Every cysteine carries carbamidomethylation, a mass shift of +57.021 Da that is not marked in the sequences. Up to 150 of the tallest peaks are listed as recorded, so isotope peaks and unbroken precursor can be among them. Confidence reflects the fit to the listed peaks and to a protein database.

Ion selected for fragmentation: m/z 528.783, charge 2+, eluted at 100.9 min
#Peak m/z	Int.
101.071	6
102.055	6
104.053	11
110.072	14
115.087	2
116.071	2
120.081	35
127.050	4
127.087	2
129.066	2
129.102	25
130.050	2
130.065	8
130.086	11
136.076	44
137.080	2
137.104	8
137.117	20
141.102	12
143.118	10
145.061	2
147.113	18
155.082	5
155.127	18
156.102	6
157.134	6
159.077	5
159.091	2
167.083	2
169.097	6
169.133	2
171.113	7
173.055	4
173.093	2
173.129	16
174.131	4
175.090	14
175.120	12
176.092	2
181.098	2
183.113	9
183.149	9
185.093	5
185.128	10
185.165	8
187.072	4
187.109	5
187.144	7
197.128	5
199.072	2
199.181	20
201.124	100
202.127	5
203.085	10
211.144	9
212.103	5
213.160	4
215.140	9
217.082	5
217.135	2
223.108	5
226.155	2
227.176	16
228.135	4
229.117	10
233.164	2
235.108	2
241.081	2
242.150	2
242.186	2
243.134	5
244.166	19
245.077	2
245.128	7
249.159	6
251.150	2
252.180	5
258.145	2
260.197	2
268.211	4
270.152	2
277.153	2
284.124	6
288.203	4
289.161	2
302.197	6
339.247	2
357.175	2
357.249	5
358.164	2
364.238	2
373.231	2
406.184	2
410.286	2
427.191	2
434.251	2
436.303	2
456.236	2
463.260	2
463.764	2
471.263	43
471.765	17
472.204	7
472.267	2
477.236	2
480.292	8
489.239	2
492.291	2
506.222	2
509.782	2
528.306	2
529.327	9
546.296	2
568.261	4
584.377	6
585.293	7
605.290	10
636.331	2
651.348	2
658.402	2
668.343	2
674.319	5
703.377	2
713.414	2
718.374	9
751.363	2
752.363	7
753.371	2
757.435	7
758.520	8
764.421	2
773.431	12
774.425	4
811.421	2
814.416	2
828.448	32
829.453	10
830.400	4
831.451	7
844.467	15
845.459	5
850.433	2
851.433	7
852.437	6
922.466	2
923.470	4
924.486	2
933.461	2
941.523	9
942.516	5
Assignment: DIN(+0.98)ELNLPK (prob. 98%)
Theoretical neutral mass: 1055.5499 Da | Bond coverage: 7 of 8 | From protein: NEDD8-conjugating enzyme Ubc12 (UBE2M, P61081) | Location: 37-45 | Measured neutral mass: 1055.551 Da
Peak labels: 102.055 = imm(E), 129.102 = y1-H2O, 130.086 = y1-NH3, 147.113 = y1, 201.124 = a2, 202.127 = a2 M+1, 226.155 = y2-H2O, 229.117 = b2, 244.166 = y2, 357.175 = internal ELN, 357.249 = y3, 471.263 = y8²⁺, 471.765 = y8²⁺ M+1, 472.204 = internal N(+0.98)ELN, 472.267 = y8²⁺ M+2, 568.261 = b5-H2O, 584.377 = y5, 713.414 = y6, 811.421 = y7-NH3, 828.448 = y7, 829.453 = y7 M+1, 924.486 = y8-NH3, 941.523 = y8

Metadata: Origin (species): Homo sapiens. Proteome characterization of gland-confined prostate tumours and adjacent non-malignant prostate tissue from formalin-fixed paraffin-embedded radical prostatectomy specimens. Each sample was quantified against a spiked-in Super-SILAC standard and fractionated by strong anion exchange; this part holds five samples of six fractions each. Peptides were generated by digestion with trypsin. Fragmentation: HCD.